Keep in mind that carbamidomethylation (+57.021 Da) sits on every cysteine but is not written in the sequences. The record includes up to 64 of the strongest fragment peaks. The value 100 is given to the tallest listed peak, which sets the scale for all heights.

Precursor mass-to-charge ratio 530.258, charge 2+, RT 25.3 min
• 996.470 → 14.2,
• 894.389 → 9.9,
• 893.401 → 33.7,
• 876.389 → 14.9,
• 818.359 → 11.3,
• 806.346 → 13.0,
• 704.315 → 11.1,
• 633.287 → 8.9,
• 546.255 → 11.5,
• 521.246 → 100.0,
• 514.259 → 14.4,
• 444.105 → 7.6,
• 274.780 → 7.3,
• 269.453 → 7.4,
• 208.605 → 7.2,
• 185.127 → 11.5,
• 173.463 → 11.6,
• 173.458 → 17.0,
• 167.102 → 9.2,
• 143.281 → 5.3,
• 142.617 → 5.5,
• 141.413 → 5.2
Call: R[Label:13C(6)15N(4)]SYESANGR[Label:13C(6)15N(4)]
Est. probability: 99%
Mods: a heavy SILAC label on R1 and a heavy SILAC label on R9 | Monoisotopic mass: 1058.5008 Da | Intensity explained: 64% | Bonds covered: 6 of 8 | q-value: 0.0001 | Protein's organism: Homo sapiens
Peaks accounted for:
y1: 185.13
y5: 514.26
y8: 893.40
b4: 546.26
b5: 633.29
b6: 704.32
b7: 818.36
y8-NH3: 876.39
p-H2O²⁺: 521.25

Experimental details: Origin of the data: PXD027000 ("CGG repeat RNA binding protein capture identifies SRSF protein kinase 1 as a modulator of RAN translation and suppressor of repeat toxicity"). organism=Homo sapiens. Recorded for this sample: strain: HEK293T; material: cells; extract: FLAG pull-down of PP7-tagged RNA. Enzymatic digestion was performed using trypsin. Note that the data were acquired on Orbitrap Fusion with HCD fragmentation.